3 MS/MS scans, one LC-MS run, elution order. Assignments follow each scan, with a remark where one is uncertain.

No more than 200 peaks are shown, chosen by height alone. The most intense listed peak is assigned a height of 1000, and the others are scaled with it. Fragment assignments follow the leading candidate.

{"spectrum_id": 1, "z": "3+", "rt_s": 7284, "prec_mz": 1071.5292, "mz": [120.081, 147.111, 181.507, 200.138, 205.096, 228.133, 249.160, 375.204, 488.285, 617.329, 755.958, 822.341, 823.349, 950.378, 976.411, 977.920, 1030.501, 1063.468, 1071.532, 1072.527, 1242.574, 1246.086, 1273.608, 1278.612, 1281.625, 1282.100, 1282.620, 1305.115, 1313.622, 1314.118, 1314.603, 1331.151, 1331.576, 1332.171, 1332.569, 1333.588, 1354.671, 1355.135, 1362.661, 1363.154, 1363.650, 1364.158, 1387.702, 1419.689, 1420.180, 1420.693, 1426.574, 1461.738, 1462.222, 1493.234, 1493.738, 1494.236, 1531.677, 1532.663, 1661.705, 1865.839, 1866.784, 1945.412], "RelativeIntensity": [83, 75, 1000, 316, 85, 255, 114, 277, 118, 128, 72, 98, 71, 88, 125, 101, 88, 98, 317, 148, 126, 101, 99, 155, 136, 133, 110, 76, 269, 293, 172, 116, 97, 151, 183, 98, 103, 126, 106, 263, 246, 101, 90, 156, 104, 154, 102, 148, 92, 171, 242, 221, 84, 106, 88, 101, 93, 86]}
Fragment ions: y(1) +K 147.111, y(20)++ 1242.574, y(22)++ +AA 1313.622, y(23)++ +V 1363.154, y(24)++ +L 1419.689, y(25)++ +F 1493.234, b(2) +NI 228.133, b(3) +F 375.204, b(4) +L 488.285, y(22)-NH3++ 1305.115, y(23)-CH4SO++ 1331.151, a(2) 200.138, prec+++ 1071.532, imm(F) 120.081, y(22)++ iso1 1314.118, y(23)++ iso1 1363.650, y(23)++ iso2 1364.158, y(24)++ iso1 1420.180, y(24)++ iso2 1420.693, y(25)++ iso1 1493.738, y(25)++ iso2 1494.236
Assignment: NIFLVAATLRPETM[Oxidation]FGQTN[Deamidated]C[Carbamidomethyl]WVRPDMK
Assignment confidence: very low, 30%
Other contenders: NIFLVAATLRPETM[Oxidation]FGQ[Deamidated]TNC[Carbamidomethyl]WVRPDMK, very low, 10%; NIFLVAATLRPETMFGQ[Deamidated]TNC[Carbamidomethyl]WVRPDM[Oxidation]K, very low, 10%

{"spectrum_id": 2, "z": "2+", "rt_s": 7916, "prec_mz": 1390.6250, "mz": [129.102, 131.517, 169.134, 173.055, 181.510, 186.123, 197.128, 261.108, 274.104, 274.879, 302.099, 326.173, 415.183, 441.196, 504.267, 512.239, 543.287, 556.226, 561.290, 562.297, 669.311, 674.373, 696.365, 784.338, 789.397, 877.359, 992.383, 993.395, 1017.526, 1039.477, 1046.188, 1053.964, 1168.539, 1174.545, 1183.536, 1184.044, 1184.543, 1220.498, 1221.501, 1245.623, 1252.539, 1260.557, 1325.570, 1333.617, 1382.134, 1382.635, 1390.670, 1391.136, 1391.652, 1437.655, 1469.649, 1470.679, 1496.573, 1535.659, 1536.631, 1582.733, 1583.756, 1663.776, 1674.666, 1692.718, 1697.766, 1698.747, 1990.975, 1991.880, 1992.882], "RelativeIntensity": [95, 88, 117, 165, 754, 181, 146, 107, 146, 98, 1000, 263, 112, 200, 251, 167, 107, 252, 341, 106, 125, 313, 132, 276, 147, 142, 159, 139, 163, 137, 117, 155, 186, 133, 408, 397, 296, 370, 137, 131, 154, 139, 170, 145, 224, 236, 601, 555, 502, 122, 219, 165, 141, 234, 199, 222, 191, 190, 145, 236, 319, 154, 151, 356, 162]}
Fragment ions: y(4) 504.267, y(5) +G 561.290, y(6) +L 674.373, y(7) +D 789.397, y(9) +LD 1017.526, y(11) +VE 1245.623, y(13) +SD[Cation:Na] 1469.649, y(14) +L 1582.733, y(15) +D 1697.766, y(21)++ 1183.536, b(2) +DG 173.055, b(3) +E 302.099, b(4) +L 415.183, b(5) +P 512.239, b(14) 1535.659, b(18) 1991.880, b(23)++ 1260.557, y(5)-H2O 543.287, y(21)-H2O++ 1174.545, a(3) 274.104, prec-NH3++ 1382.134, internal PV-CO 169.134, internal GK 186.123, internal PV 197.128, internal PVE 326.173, internal PVED 441.196, internal PVEDD 556.226, internal PVEDDI 669.311, y(5) iso1 562.297, y(21)++ iso1 1184.044, y(21)++ iso2 1184.543, prec-NH3++ iso1 1382.635, b(18) iso1 1992.882
Assignment: DGELPVEDDIDLSDVELDDLGKDEL with a sodium ion in place of a proton (+21.982 Da); the site is not settled
Assignment confidence: fairly high, 90%
Protein: Protein disulfide-isomerase A6 (PDIA6, Q15084) | Location: 416-440

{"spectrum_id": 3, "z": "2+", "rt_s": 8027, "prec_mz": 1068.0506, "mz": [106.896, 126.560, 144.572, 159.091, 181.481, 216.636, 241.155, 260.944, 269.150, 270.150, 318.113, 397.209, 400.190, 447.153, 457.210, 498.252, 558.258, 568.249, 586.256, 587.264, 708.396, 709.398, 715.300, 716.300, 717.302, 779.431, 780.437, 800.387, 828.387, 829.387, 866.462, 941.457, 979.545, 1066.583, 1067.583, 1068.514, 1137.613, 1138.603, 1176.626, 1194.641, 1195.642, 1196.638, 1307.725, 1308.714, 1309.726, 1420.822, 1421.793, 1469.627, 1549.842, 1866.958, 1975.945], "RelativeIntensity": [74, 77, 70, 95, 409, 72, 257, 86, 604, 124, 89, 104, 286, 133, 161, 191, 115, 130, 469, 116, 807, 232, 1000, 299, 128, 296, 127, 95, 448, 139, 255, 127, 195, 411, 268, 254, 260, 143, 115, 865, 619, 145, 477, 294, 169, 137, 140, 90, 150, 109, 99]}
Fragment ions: y(3) +SYK 397.209, y(4) +T 498.252, y(6) +PL 708.396, y(7) +A 779.431, y(8) +S 866.462, y(9) +L 979.545, y(11) +AS 1137.613, y(12) +G 1194.641, y(13) +L 1307.725, y(14) +I 1420.822, y(15) +E 1549.842, y(18) +MGE 1866.958, b(2) +[Delta:H(2)C(2)]-EL 269.150, b(3) +M 400.190, b(4) +G 457.210, b(5) +E 586.256, b(6) +E 715.300, b(7) +I 828.387, b(8) +L 941.457, y(12)-H2O 1176.626, b(5)-H2O 568.249, a(2) 241.155, a(5) 558.258, a(7) 800.387, internal MGE 318.113, internal MGEE 447.153, b(5) iso1 587.264, y(6) iso1 709.398, b(6) iso1 716.300, b(6) iso2 717.302, y(7) iso1 780.437, b(7) iso1 829.387, y(12) iso1 1195.642, y(12) iso2 1196.638
Assignment: [Delta:H(2)C(2)]-ELMGEEILGASLSAPLTSYK
Assignment confidence: fairly high, 90%
Calculated monoisotopic mass: 2134.0868 Da | Protein: Leucine--tRNA ligase, cytoplasmic (LARS1, Q9P2J5) | Location: 351-370

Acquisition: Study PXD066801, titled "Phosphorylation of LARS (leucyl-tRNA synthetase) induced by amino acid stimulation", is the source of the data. Derived from Homo sapiens. Digested with trypsin. The instrument was Orbitrap Eclipse.